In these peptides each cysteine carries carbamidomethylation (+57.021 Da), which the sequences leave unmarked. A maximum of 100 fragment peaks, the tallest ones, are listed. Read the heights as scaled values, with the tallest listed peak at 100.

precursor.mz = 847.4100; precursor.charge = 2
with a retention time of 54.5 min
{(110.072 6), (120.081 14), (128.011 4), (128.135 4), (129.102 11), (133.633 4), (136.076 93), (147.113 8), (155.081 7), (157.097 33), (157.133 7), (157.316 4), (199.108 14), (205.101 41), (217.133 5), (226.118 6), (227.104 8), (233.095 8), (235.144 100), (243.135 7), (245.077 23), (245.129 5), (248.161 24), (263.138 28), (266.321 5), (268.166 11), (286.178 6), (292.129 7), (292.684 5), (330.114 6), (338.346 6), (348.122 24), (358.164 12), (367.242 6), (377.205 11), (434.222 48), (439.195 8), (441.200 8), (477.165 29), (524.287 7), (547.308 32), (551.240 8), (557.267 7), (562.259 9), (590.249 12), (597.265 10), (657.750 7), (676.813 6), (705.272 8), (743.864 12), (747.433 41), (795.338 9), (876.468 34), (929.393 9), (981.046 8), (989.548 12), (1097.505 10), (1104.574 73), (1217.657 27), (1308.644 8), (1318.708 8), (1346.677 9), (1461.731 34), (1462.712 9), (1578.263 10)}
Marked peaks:
147.113,y1
248.161,y2
377.205,y3
434.222,y4
547.308,y5
876.468,y8
989.548,y9
1104.574,y10
1217.657,y11
1461.731,y13
233.095,b2
348.122,b3
477.165,b4
590.249,b5
705.272,b6
129.102,y1-18
330.114,b3-18
929.393,b8-18
205.101,a2
243.135,int EI
245.077,int DE
Ranking: {"TMDEIDLESILGETK": 0.90}
Modified residues: none | Chemical formula: C71H120N16O29S | Source protein: Chromodomain-helicase-DNA-binding protein 1-like (CHD1L, Q86WJ1) | Position in protein: 532-546 | Stretches of unproven order: T1-M2, E8-I10

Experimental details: The sample was obtained from Homo sapiens. The spectra were recorded with HCD fragmentation.